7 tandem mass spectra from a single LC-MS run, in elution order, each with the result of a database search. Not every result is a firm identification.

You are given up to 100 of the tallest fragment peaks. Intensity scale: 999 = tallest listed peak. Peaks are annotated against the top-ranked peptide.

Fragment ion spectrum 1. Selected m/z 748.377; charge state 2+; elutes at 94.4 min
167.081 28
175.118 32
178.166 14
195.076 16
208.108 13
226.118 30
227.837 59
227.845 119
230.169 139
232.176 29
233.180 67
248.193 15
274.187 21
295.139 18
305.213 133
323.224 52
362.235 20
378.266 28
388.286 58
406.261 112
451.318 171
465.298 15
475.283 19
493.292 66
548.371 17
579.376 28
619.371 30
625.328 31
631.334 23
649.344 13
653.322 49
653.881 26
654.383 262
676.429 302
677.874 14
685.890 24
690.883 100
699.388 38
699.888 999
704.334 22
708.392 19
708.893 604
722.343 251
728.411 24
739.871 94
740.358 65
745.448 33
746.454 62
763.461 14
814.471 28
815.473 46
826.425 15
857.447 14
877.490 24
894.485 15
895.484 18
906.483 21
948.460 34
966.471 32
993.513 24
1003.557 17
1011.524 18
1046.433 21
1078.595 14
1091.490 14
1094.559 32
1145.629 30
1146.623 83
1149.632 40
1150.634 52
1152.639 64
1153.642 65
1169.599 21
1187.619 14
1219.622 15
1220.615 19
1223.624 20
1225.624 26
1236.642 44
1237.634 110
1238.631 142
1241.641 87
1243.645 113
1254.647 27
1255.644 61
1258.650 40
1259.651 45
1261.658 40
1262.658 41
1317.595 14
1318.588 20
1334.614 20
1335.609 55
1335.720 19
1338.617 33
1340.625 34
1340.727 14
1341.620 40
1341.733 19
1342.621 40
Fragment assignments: y3 (676.429), b4-H3PO4 (722.343), y1 (451.318), whole tag (305.213), b1 (406.261), b2 (493.292), b3 (653.322), p-H3PO4²⁺ (699.388), y4-H3PO4 (745.448), a3 (625.328), a1 (378.266), y2 (579.376), b2-H2O (475.283), a2 (465.298)
Candidates:
1. (tmtpro)-TSC(cam)S(ph)PQK(tmtpro) (confidence 99%)
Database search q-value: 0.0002

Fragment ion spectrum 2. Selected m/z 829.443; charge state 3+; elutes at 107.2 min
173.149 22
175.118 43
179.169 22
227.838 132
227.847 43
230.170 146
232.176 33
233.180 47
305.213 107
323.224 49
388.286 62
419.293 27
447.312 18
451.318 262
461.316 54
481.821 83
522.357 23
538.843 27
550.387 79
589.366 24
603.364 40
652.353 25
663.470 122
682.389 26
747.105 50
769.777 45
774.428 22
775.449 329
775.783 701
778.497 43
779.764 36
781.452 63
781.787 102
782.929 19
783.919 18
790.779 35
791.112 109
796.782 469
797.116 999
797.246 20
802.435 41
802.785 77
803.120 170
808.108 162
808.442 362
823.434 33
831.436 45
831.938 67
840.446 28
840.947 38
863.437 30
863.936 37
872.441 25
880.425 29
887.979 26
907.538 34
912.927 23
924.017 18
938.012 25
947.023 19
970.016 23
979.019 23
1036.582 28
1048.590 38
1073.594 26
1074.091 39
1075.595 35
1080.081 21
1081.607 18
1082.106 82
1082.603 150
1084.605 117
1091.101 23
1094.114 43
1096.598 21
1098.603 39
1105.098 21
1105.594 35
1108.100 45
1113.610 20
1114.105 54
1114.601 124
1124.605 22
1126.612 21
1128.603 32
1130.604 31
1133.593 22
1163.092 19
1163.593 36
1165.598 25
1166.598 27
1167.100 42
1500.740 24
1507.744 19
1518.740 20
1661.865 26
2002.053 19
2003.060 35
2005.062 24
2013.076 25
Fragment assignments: p-H3PO4³⁺+i (797.116), p-H3PO4³⁺ (796.782), p-CH4SO³⁺+i (808.442), y1 (451.318), p-CH4SO³⁺ (808.108), y3 (663.470), whole tag (305.213), b3-H3PO4²⁺ (481.821), y2 (550.387), b1 (461.316), y4 (778.497), b5-H3PO4²⁺ (603.364), b9-H3PO4²⁺+i (863.936), y5 (907.538), p-H2O³⁺ (823.434), b9-H3PO4²⁺ (863.437), y6 (1036.582), b4-H3PO4²⁺ (538.843), y7-NH3 (1166.598), y7-H2O (1165.598), b5²⁺ (652.353), b2²⁺ (447.312)
Candidates:
1. (tmtpro)-RK(tmtpro)S(ph)NEM(ox)EEDLVK(tmtpro) (confidence 99%)
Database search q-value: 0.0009

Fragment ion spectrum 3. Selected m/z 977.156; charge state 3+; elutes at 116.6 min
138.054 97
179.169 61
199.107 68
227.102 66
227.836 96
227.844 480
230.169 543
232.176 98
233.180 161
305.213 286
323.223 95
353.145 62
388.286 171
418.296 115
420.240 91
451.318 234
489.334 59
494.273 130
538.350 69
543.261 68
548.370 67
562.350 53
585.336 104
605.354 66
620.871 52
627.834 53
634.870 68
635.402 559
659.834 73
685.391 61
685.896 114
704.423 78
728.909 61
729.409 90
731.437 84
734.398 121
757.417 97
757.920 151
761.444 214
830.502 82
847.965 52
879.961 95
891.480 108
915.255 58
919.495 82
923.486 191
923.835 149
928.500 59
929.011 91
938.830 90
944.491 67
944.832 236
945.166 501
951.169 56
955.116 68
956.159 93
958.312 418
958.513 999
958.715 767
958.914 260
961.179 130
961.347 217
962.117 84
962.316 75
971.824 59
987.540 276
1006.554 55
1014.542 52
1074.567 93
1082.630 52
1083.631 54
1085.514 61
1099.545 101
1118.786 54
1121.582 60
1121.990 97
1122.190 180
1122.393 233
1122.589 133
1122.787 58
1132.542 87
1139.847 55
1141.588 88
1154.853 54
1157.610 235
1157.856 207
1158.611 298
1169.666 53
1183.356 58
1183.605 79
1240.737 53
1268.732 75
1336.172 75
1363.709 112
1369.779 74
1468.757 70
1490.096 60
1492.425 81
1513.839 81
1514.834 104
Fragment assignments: y3 (635.402), whole tag (305.213), y7-H3PO4 (987.540), y1 (451.318), y5-H3PO4 (761.444), b9²⁺+i (757.920), y7-H3PO4²⁺ (494.273), b9+i (1514.834), b5²⁺ (585.336), b9²⁺ (757.417), y8-H3PO4 (1074.567), b1 (420.240), b8²⁺+i (729.409), b9 (1513.839), y4-H3PO4 (704.423), b6 (1268.732), b7 (1369.779), y10-H3PO4²⁺ (659.834), y2 (538.350), y7²⁺ (543.261), b6²⁺ (634.870), p-H3PO4³⁺ (944.491), b8²⁺ (728.909), b7²⁺ (685.391), y7 (1085.514), b4+i (1083.631), a6 (1240.737), b5 (1169.666), b4 (1082.630)
Candidates:
1. (tmtpro)-DK(tmtpro)TESVTSGPM(ox)SPEGS(ph)PSK(tmtpro) (confidence 90%)
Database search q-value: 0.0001

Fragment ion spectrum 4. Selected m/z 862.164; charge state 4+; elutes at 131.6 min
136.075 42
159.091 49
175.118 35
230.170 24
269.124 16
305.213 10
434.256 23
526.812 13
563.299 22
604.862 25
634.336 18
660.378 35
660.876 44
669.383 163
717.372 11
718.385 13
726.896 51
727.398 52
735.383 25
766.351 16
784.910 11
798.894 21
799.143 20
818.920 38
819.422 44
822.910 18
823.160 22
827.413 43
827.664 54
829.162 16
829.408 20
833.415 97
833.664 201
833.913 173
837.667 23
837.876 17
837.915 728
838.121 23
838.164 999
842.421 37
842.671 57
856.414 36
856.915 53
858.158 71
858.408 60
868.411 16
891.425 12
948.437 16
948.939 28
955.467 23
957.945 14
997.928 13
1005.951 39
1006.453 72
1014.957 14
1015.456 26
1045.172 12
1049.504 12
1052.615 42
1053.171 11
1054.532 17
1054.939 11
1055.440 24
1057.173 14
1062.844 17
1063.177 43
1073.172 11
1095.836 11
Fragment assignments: y9²⁺ (669.383), b15-H3PO4²⁺+i (1006.453), b12²⁺+i (856.915), y10²⁺+i (727.398), y10²⁺ (726.896), imm W (159.091), y9-NH3²⁺ (660.876), y12-H3PO4²⁺+i (819.422), imm Y (136.075), y7 (1052.615), b15-H3PO4²⁺ (1005.951), y12-H3PO4²⁺ (818.920), b12²⁺ (856.414), y1 (175.118), y9-H2O²⁺ (660.378), b14-H3PO4²⁺+i (948.939), y8²⁺ (604.862), b4 (735.383), b15²⁺+i (1055.440), b6 (955.467), b1 (434.256), p-H3PO4⁴⁺ (837.667), b2 (563.299), b11²⁺ (798.894), b3 (634.336), b7 (1054.532), b14-H3PO4²⁺ (948.437), y7²⁺ (526.812), y10-NH3²⁺ (718.385), b15²⁺ (1054.939), b4-H2O (717.372), whole tag (305.213)
Candidates:
1. (tmtpro)-EEATYGVWAERDS(ph)DDERPSFGGK(tmtpro)R (confidence 99%)
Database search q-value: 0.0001

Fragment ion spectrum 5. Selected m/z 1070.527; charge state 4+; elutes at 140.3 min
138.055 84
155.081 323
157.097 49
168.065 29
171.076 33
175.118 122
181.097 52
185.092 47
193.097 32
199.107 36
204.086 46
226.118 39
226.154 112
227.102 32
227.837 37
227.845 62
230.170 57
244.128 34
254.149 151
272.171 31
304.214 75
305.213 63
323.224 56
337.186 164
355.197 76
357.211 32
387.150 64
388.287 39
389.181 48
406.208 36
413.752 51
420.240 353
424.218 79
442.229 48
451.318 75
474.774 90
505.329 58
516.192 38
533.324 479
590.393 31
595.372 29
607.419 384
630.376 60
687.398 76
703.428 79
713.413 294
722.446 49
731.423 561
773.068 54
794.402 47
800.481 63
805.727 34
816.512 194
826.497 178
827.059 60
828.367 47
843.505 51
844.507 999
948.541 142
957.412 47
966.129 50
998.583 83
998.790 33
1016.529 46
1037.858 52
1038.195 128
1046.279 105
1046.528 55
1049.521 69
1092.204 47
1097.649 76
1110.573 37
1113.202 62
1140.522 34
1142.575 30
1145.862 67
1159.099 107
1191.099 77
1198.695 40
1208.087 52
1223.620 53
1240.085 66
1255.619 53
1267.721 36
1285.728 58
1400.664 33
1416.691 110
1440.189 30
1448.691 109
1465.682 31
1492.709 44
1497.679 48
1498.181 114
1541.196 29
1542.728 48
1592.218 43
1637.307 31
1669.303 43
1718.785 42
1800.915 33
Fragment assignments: b5 (844.507), b4 (731.423), b2 (533.324), y2 (607.419), b1 (420.240), internal PG (155.081), b4-H2O (713.413), a5 (816.512), b5-H2O (826.497), internal PGV (254.149), y5 (948.541), y1 (175.118), y23²⁺+i (1498.181), y23-H3PO4²⁺ (1448.691), y5²⁺ (474.774), b7 (998.583), a4 (703.428), y18-H3PO4²⁺ (1191.099), internal PGVT (355.197), b8 (1097.649), y2²⁺ (304.214), y28³⁺ (1145.862), y18²⁺ (1240.085), internal PSSD (387.150), whole tag (305.213), b3 (630.376), y18³⁺ (827.059), b10 (1285.728), a2 (505.329), y19-H3PO4²⁺ (1255.619), internal PT-H2O (181.097), y18-CH4SO²⁺ (1208.087), internal GV (157.097), y3 (722.446), internal PGVTS (442.229), y23²⁺ (1497.679), y25-H3PO4²⁺ (1542.728), internal SP (185.092), y28-H3PO4²⁺ (1669.303), b9 (1198.695), internal PSSDE (516.192), b10-H2O (1267.721), internal PT (199.107), b15 (1800.915), y23³⁺ (998.790), internal EP (227.102), y2-NH3 (590.393), y23-CH4SO²⁺ (1465.682), y17-H3PO4²⁺ (1142.575), y24²⁺ (1541.196)
Candidates:
1. (tmtpro)-DLPTIPGVTSPSSDEPPM(ox)EASQSHLRNS(ph)PEDK(tmtpro)R (confidence 75%)
2. (tmtpro)-DLPTIPGVTSPSSDEPPM(ox)EASQS(ph)HLRNSPEDK(tmtpro)R (confidence 15%)
3. (tmtpro)-DLPTIPGVTSPSSDEPPM(ox)EAS(ph)QSHLRNSPEDK(tmtpro)R (confidence 10%)
Same sequence; the site is what is uncertain.

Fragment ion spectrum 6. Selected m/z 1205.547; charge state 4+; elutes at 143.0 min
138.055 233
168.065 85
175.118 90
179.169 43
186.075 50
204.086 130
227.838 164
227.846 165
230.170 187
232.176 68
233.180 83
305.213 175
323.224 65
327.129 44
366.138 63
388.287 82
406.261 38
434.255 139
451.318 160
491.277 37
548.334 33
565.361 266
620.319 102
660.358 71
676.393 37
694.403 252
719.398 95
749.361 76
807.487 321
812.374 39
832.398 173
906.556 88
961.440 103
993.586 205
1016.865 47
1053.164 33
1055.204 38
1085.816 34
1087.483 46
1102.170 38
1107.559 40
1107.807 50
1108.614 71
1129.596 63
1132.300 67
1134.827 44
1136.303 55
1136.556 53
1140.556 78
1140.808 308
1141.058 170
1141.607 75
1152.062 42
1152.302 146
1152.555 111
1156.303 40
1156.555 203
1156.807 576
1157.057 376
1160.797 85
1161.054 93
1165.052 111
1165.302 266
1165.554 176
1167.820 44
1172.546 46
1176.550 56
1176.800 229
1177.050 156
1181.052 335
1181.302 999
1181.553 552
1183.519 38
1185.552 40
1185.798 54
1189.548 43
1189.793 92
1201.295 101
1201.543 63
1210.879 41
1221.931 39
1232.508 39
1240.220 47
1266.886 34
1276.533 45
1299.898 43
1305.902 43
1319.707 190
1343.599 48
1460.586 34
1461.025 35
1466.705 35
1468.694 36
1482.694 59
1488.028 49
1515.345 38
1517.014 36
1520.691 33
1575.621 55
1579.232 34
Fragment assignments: p-H3PO4⁴⁺+i (1181.302), p-H3PO4⁴⁺+2i (1181.553), p-H3PO4⁴⁺ (1181.052), y4 (807.487), y2 (565.361), y3 (694.403), y6 (993.586), y9 (1319.707), whole tag (305.213), b5-H3PO4 (832.398), y1 (451.318), b1 (434.255), b6-H3PO4 (961.440), b3 (620.319), p-NH3⁴⁺ (1201.295), p-CH4SO⁴⁺+i (1189.793), y5 (906.556), b4 (749.361), y7 (1108.614), y9²⁺ (660.358), y14²⁺ (1129.596), p-NH3⁴⁺+i (1201.543), y21³⁺ (1136.556), y18³⁺ (1016.865), internal PND (327.129), p-CH4SO⁴⁺ (1189.548), b16-H3PO4²⁺ (1232.508), y19³⁺ (1055.204), a1 (406.261), y3-H2O (676.393), b2 (491.277), y2-NH3 (548.334)
Candidates:
1. (tmtpro)-EGEET(ph)EGS(ph)EEDDK(tmtpro)ENDK(tmtpro)TEEM(ox)PNDSVLENK(tmtpro) (confidence 95%)
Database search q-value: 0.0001

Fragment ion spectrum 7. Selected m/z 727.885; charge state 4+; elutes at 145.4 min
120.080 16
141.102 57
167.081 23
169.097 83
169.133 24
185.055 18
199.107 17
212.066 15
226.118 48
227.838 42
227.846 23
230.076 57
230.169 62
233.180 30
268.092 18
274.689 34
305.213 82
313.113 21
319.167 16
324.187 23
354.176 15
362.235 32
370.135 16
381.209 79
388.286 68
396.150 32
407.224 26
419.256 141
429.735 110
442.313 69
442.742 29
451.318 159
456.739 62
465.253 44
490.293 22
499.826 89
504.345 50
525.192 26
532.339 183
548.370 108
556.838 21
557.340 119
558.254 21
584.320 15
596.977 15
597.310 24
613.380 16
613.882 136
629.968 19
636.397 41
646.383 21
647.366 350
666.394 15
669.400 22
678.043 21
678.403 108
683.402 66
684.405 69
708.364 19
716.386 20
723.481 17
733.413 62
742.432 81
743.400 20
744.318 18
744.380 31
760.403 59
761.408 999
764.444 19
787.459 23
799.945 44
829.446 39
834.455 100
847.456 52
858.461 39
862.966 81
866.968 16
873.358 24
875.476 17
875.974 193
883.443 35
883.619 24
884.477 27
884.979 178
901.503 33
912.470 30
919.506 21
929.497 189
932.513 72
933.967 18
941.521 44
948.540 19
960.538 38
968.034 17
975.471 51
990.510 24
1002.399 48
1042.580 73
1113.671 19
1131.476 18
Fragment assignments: b5 (761.408), b4 (647.366), b7 (929.497), b3 (532.339), y10-H3PO4²⁺ (884.979), y1 (451.318), b2 (419.256), y5²⁺ (613.882), y4²⁺ (557.340), y6²⁺ (678.403), y9-H3PO4²⁺ (834.455), y3²⁺ (499.826), internal PA (169.097), whole tag (305.213), y7²⁺ (742.432), b8 (1042.580), y2²⁺ (442.313), a5 (733.413), internal PA-CO (141.102), internal DN (230.076), a3 (504.345), y8²⁺ (799.945), y11-H3PO4²⁺ (941.521), b6 (858.461), y9²⁺ (883.443), a7 (901.503), b1 (362.235), b5-NH3 (744.380), b7-NH3 (912.470), y2 (883.619), y11²⁺ (990.510), y6-H2O²⁺ (669.400), b5-H2O (743.400), y4 (1113.671), y10²⁺ (933.967)
Candidates:
1. (tmtpro)-GGIDNPAITS(ph)DQELDDK(tmtpro)K(tmtpro) (confidence 98%)
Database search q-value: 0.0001

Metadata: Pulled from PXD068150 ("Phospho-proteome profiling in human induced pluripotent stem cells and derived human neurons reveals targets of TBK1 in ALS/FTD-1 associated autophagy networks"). Source organism: Homo sapiens. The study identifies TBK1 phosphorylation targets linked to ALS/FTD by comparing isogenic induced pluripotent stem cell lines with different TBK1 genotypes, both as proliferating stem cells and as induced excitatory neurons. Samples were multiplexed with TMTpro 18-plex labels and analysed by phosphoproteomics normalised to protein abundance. Experimental condition: method: TMTpro 18-plex, Orbitrap HCD MS2. The peptides come from proteins digested with trypsin. Peptide fragmentation: HCD.